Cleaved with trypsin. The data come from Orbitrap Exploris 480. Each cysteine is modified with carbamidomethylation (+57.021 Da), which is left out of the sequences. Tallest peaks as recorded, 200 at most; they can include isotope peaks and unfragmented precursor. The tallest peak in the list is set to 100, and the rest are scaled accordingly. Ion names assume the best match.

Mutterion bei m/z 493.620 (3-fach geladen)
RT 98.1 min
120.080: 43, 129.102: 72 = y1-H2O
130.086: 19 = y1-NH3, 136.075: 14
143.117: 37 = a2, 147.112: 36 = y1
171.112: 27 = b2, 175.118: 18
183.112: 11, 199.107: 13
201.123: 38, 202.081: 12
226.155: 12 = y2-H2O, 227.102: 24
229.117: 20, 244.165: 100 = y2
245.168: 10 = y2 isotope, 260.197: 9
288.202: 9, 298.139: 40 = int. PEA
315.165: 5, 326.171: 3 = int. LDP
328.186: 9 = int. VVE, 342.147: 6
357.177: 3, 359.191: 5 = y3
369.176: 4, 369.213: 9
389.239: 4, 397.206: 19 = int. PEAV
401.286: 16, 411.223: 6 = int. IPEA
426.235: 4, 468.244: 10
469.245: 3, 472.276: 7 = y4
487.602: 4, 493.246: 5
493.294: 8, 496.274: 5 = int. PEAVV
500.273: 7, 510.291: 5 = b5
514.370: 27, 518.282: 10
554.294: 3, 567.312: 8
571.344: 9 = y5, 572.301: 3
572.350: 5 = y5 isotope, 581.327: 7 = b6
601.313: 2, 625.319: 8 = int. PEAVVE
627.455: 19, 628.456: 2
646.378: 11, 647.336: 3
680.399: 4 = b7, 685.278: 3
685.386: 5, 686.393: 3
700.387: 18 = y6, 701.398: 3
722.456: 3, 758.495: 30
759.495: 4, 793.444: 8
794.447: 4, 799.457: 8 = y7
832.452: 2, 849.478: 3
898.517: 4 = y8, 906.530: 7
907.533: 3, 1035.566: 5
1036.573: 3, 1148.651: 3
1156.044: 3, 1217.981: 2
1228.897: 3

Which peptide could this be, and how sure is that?
AVIPEAVVEVLDPK
Assignment confidence: confident, 99%
Other contenders: n/a

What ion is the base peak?
m/z 244.165: y2, the last 2 residues (PK), charge 1+.

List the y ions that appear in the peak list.
y1, y2, y3, y4, y5, y6, y7 and y8.

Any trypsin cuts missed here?
Count: 0.